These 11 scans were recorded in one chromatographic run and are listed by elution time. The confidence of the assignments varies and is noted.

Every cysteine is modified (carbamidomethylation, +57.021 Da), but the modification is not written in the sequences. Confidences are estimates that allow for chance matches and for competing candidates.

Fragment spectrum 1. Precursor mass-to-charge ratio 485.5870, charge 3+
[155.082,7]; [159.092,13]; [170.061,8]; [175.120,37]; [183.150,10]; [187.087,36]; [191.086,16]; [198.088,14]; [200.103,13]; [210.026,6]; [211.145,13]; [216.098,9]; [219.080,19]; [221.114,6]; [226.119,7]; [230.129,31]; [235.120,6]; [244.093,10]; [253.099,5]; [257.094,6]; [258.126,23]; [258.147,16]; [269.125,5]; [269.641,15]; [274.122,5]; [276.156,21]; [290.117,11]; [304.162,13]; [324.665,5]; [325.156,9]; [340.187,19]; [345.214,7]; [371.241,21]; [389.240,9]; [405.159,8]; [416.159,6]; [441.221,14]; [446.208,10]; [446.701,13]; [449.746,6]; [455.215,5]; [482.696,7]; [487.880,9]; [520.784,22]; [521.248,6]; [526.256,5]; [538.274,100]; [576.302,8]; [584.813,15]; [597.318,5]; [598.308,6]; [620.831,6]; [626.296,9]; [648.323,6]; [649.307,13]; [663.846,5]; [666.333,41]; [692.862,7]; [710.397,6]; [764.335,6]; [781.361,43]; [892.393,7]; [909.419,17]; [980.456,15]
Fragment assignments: 175.120 (y1+) | 520.784 (y11++) | 584.813 (y12++) | 198.088 (b3-H2O+) | 216.098 (b3+) | 576.302 (y12-NH3++) | 449.746 (y9++) | 269.125 (b4-H2O+) | 663.846 (y14++)
Match: AGSAQAAAAAAEPGRR
Est. probability: 0.90
Molecular formula: C58H99N23O21
Protein: Sulfatase-modifying factor enzyme-like domain-containing protein (CHLRE_08g380000v5, A0A2K3DHZ2)
Protein positions: 428-443
Observed mass: 1453.739 Da
Order not shown by the fragments: A1-G2, A8-R15
Probably co-isolated: AWM[Oxidation]AAQDQPHER/3 at m/z 485.89, with 258.126 (b2+) | 304.162 (y2+) | 405.159 (b3+) | 441.221 (y3+) | 538.274 (y4+) | 666.333 (y5+) | 781.361 (y6+) | 909.419 (y7+) | 980.456 (y8+)

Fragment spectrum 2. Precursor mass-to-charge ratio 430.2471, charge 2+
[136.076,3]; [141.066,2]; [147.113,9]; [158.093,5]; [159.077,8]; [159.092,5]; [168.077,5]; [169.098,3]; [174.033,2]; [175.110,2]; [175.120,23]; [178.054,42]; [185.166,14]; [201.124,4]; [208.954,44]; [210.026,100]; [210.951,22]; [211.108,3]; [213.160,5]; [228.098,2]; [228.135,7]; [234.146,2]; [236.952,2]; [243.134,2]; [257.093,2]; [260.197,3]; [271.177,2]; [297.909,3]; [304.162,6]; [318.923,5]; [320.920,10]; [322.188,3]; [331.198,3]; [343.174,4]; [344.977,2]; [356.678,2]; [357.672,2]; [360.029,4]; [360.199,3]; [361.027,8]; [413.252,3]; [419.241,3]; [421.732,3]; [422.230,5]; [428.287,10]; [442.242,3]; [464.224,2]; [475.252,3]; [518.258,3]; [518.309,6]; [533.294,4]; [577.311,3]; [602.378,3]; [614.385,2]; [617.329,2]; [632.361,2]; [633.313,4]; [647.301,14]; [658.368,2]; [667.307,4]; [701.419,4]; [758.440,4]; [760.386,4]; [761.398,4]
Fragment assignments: 428.287 (y4+) | 147.113 (y1+) | 159.077 (b2+) | 701.419 (y7+) | 758.440 (y8+) | 260.197 (y2+) | 421.732 (prec-NH3++) | 614.385 (y6+) | 141.066 (b2-H2O+) | 228.098 (b3-H2O+)
Match: TGSSVPAIK
Est. probability: 0.90
Molecular formula: C37H66N10O13
Protein: Uncharacterized protein (CHLRE_13g567450v5, A8HRZ0)
Protein positions: 65-73
Observed mass: 858.480 Da
Order not shown by the fragments: S4-V5, P6-A7

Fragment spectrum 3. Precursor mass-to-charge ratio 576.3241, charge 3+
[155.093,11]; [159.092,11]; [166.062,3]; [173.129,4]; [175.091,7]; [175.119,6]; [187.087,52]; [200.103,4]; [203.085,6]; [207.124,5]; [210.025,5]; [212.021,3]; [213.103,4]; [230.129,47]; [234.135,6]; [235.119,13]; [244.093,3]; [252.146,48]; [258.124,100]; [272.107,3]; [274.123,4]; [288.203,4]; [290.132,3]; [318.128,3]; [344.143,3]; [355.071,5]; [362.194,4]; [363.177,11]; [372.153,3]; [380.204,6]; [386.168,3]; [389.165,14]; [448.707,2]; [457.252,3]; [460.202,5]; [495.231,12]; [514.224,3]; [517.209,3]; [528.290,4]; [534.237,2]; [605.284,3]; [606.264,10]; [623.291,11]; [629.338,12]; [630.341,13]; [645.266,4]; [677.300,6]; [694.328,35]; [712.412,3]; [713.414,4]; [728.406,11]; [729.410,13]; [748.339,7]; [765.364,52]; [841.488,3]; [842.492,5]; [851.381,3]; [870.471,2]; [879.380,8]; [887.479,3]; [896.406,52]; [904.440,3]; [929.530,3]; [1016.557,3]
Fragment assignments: 629.338 (y6+) | 728.406 (y7+) | 175.119 (y1+) | 528.290 (y5+) | 712.412 (b6+) | 457.252 (y4+) | 841.488 (y8+)
Match: AELRNKSSIVTAQGPR
Est. probability: 0.90
Molecular formula: C72H127N25O24
Protein: Uncharacterized protein (CHLRE_07g340200v5, A8ITK6)
Protein positions: 151-166
Observed mass: 1725.950 Da
Order not shown by the fragments: A1-K6, Q13-P15

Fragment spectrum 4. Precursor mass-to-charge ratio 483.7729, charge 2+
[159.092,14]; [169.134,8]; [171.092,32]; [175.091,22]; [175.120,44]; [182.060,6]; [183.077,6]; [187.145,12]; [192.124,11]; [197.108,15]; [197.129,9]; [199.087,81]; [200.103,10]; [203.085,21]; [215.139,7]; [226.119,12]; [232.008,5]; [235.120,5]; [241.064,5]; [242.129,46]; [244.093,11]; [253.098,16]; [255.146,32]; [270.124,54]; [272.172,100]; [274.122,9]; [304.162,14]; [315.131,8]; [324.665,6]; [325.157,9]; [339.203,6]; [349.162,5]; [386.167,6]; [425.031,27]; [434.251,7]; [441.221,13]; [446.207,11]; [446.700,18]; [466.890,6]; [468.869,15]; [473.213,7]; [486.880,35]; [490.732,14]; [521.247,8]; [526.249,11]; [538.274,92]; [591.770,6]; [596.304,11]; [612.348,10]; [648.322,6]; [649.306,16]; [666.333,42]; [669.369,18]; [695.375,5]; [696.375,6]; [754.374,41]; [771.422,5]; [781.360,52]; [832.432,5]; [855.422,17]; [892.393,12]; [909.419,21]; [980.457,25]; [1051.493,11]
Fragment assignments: 272.172 (y2+) | 175.120 (y1+) | 255.146 (y2-NH3+) | 197.129 (b2+) | 169.134 (a2+) | 695.375 (b7+)
Match: VPQLAADPR
Est. probability: 0.45
Observed mass: 965.531 Da

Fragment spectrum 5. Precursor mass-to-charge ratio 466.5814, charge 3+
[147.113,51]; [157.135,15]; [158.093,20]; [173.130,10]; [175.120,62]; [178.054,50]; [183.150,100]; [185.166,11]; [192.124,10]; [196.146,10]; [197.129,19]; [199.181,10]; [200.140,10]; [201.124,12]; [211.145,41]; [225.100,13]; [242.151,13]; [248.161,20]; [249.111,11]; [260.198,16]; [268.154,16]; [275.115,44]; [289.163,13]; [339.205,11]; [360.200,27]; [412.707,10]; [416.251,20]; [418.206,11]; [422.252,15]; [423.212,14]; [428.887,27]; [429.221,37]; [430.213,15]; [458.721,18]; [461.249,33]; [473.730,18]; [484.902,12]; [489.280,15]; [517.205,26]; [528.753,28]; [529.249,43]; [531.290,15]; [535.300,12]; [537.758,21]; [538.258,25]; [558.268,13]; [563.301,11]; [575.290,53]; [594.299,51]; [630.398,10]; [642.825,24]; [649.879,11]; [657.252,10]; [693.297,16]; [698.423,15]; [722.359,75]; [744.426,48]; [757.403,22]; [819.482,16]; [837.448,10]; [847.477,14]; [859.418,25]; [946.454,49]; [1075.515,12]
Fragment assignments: 183.150 (a2+) | 722.359 (y7+) | 175.120 (y1+) | 575.290 (y6+) | 594.299 (y11++) | 946.454 (y9+) | 529.249 (y10-NH3++) | 211.145 (b2+) | 429.221 (y12+++ isotope) | 461.249 (y5+) | 528.753 (y10-H2O++) | 428.887 (y12+++) | 360.200 (y4+) | 538.258 (y10++ isotope) | 859.418 (y8+) | 642.825 (y12++) | 537.758 (y10++) | 158.093 (y1-NH3+) | 473.730 (y9++) | 430.213 (y8++) | 558.268 (y6-NH3+) | 225.100 (internal SH) | 242.151 (internal LQ) | 339.205 (internal PLQ)
Match: LPLQSHFNTGAGR
Est. probability: 0.99
Molecular formula: C61H96N20O18
Protein: Cytosolic endo-beta-N-acetylglucosaminidase TIM barrel domain-containing protein (CHLRE_13g582250v5, A0A2K3D0F9)
Protein positions: 451-463
Observed mass: 1396.722 Da
Order not shown by the fragments: G10-G12

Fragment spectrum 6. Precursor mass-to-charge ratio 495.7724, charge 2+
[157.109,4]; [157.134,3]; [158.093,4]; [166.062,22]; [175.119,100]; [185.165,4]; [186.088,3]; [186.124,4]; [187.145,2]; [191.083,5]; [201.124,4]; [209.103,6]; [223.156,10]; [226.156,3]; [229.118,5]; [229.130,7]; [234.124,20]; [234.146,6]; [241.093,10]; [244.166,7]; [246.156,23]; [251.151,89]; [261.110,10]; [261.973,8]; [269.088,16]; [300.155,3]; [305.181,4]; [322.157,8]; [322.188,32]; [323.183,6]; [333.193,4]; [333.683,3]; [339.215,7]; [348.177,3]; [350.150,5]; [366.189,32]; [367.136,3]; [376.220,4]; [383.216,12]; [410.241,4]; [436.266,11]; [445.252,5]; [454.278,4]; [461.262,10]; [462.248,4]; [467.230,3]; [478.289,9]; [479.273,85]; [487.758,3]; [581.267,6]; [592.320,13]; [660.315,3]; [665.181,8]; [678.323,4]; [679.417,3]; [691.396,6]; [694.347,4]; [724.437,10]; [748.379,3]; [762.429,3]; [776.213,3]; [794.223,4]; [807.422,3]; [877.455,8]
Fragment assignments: 175.119 (y1+) | 246.156 (y2+) | 592.320 (y5+) | 877.455 (y8+) | 229.130 (y2-NH3+) | 691.396 (y6+) | 445.252 (y4+) | 229.118 (b2+) | 158.093 (y1-NH3+) | 157.109 (y1-H2O+) | 201.124 (a2+) | 762.429 (y7+) | 300.155 (b3+)
Match: LDAVFAQAR
Est. probability: 0.99
Molecular formula: C44H71N13O13
Protein: Carboxypeptidase (CHLRE_17g734900v5, A0A2K3CRC1)
Protein positions: 198-206
Observed mass: 989.530 Da
Order not shown by the fragments: A6-Q7

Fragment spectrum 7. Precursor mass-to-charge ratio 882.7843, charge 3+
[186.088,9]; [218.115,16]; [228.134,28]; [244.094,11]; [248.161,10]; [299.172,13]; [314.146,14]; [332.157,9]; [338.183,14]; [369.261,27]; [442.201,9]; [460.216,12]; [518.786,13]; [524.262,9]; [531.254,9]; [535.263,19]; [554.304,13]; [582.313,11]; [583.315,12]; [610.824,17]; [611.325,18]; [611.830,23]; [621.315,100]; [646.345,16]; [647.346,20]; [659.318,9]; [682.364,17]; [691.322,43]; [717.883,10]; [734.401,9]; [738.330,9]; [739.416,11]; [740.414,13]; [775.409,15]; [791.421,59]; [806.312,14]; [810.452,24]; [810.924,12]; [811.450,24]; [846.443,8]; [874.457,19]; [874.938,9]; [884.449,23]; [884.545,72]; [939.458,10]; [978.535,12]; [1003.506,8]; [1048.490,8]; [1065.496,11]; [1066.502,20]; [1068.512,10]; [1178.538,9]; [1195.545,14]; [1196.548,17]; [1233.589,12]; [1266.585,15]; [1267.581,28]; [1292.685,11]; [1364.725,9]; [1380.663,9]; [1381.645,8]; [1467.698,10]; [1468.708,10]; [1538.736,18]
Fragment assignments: 369.261 (b3+) | 811.450 (b8+ isotope) | 810.452 (b8+) | 611.830 (b14++ 2nd isotope) | 611.325 (b14++ isotope) | 610.824 (b14++) | 646.345 (b15++) | 218.115 (y2+) | 314.146 (y4-H2O+) | 460.216 (y6+) | 978.535 (b10+) | 739.416 (b7+) | 582.313 (b13++) | 531.254 (y7+) | 332.157 (y4+) | 659.318 (y9+)
Match: RLVPASDAPAGAGGAAAGGAAGAVAGAAGAGGAQ
Est. probability: 0.90
Molecular formula: C109H180N38O39
Protein: DUF3172 domain-containing protein (CHLRE_10g453000v5, A0A2K3DBA9)
Protein positions: 208-241
Observed mass: 2645.331 Da
Order not shown by the fragments: R1-V3, P4-D7, P9-A10, G11-G13, A16-A25, G26-A27, G29-A30, A33-Q34

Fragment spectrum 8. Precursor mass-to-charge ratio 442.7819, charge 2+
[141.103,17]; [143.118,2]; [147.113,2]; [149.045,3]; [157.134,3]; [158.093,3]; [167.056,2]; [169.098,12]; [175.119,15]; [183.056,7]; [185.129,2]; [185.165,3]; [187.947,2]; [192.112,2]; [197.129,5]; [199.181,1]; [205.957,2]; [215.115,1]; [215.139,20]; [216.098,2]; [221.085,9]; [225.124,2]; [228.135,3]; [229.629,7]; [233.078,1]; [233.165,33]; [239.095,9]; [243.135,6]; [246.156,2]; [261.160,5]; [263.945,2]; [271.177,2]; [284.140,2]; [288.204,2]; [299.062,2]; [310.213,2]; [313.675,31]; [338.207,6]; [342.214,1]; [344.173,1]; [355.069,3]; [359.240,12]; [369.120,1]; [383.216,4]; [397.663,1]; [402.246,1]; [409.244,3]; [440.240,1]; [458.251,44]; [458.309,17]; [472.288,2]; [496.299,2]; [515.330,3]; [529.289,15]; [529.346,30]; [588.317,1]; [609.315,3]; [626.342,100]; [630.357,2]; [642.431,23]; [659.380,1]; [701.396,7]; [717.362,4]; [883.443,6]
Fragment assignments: 529.346 (y5+) | 642.431 (y6+) | 215.139 (a2+) | 458.309 (y4+) | 175.119 (y1+) | 359.240 (y3+) | 243.135 (b2+) | 338.207 (b3-H2O+) | 409.244 (b4-H2O+) | 158.093 (y1-NH3+) | 225.124 (b2-H2O+) | 271.177 (y2-NH3+) | 288.204 (y2+) | 342.214 (y3-NH3+)
Match: ELLAVALR
Est. probability: 0.99
Molecular formula: C40H73N11O11
Protein: Uncharacterized protein (CHLRE_06g292100v5, A0A2K3DQC4)
Protein positions: 250-257
Observed mass: 883.549 Da
Order not shown by the fragments: E1-L2

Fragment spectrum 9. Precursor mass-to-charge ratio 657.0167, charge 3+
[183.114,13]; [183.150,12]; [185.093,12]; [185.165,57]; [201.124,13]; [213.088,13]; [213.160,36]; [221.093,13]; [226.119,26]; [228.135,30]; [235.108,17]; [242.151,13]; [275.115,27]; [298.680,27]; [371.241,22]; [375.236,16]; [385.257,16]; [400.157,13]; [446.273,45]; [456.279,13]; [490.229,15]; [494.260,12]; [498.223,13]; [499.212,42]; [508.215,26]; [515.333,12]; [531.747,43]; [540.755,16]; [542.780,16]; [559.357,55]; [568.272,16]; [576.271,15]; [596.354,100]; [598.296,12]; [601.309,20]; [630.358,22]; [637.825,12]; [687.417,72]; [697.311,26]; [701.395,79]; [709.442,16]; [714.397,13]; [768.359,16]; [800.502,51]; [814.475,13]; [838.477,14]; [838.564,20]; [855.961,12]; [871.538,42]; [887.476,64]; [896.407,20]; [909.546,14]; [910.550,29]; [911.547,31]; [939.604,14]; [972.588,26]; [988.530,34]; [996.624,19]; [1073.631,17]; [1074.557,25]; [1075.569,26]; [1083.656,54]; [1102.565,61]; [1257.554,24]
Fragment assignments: 701.395 (y13++) | 687.417 (y6+) | 559.357 (y5+) | 800.502 (y7+) | 446.273 (y4+) | 871.538 (y8+) | 972.588 (y9+) | 697.311 (b6+) | 896.407 (b8+) | 1073.631 (y10+) | 375.236 (y3+) | 568.272 (b5+) | 768.359 (b7+)
Match: NPQDIEAQTTALQIASLR
Est. probability: 0.99
Molecular formula: C83H141N25O30
Observed mass: 1968.028 Da
Order not shown by the fragments: N1-I5, S16-R18
Probably co-isolated: VLNTWADIINR/2 at m/z 657.86, with 213.160 (b2+) | 515.333 (y4+) | 630.358 (y5+) | 887.476 (y7+) | 1102.565 (y9+)

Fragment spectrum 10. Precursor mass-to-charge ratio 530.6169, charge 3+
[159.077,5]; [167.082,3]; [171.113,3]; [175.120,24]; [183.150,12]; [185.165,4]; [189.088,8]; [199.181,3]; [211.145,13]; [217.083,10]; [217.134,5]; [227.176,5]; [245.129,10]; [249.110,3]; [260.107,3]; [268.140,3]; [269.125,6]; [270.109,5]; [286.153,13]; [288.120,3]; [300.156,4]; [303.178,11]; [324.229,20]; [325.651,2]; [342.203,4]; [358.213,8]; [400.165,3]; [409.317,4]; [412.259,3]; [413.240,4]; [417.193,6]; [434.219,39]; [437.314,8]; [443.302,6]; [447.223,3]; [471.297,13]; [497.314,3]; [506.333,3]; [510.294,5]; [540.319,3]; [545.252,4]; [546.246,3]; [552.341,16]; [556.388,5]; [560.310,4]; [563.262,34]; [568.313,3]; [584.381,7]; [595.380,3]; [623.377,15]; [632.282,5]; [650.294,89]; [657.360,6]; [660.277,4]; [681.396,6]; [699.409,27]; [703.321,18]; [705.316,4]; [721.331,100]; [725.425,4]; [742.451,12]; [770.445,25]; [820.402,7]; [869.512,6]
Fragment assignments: 721.331 (y6+) | 650.294 (y5+) | 434.219 (y3+) | 563.262 (y4+) | 699.409 (b6+) | 770.445 (b7+) | 175.120 (y1+) | 324.229 (internal PIL) | 703.321 (y6-H2O+) | 552.341 (internal PILLD) | 623.377 (internal PILLDA) | 211.145 (internal PI) | 471.297 (b4+) | 286.153 (y2-NH3+) | 742.451 (a7+) | 183.150 (internal PI-CO) | 303.178 (y2+) | 245.129 (b2+) | 217.083 (internal SE) | 358.213 (b3+) | 437.314 (internal PILL) | 189.088 (internal SE-CO) | 820.402 (y7+) | 584.381 (b5+) | 681.396 (b6-H2O+) | 417.193 (y3-NH3+) | 869.512 (b8+) | 443.302 (a4+) | 270.109 (internal ASE-H2O) | 159.077 (internal AS) | 632.282 (y5-H2O+) | 217.134 (a2+) | 227.176 (internal IL) | 556.388 (a5+) | 545.252 (y4-H2O+) | 300.156 (internal LDA) | 342.203 (internal LLD) | 413.240 (internal LLDA) | 171.113 (internal AV) | 260.107 (internal MQ) | 199.181 (internal IL-CO) | 288.120 (internal ASE) | 325.651 (y5++)
Match: FPILLDAVASEMQR
Est. probability: 0.99
Molecular formula: C71H116N18O21S
Protein: FAD-binding domain-containing protein (CHLRE_16g690431v5, A8JAG1)
Protein positions: 422-435
Observed mass: 1588.829 Da
Order not shown by the fragments: F1-P2

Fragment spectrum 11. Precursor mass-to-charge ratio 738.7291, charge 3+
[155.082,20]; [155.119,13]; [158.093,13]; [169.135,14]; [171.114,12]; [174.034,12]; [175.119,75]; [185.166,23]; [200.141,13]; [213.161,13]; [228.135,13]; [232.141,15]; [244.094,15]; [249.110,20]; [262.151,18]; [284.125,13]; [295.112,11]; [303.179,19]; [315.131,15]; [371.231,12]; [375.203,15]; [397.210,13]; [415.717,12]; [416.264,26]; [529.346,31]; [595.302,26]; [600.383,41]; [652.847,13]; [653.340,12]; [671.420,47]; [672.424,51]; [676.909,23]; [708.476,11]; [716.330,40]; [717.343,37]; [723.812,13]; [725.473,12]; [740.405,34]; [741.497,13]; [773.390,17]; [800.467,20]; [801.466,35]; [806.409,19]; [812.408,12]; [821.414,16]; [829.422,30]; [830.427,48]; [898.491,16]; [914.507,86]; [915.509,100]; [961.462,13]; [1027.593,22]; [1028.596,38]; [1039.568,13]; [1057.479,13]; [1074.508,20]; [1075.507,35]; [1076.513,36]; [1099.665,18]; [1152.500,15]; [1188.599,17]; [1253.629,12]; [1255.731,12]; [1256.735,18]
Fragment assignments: 915.509 (y9+ isotope) | 914.507 (y9+) | 175.119 (y1+) | 671.420 (y7+) | 600.383 (y6+) | 716.330 (b8+) | 529.346 (y5+) | 829.422 (b9+) | 416.264 (y4+) | 1027.593 (y10+) | 800.467 (y8+) | 1074.508 (b11+) | 303.179 (y3+) | 232.141 (y2+) | 315.131 (internal NEA) | 158.093 (y1-NH3+) | 228.135 (a3+) | 1057.479 (b11-NH3+) | 171.114 (a2+)
Match: TPGFAGANLMNLLNEAAILAGR
Est. probability: 0.99
Molecular formula: C97H160N28O29S
Protein: AAA+ ATPase domain-containing protein (CHLRE_17g720050v5, A8J6C7)
Protein positions: 417-438
Observed mass: 2213.165 Da
Order not shown by the fragments: T1-N8, M10-N11

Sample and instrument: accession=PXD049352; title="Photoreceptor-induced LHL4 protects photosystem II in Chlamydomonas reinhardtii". Sample organism: Chlamydomonas reinhardtii. Enzymatic digestion was performed using trypsin. Spectra were acquired on Orbitrap Exploris 480.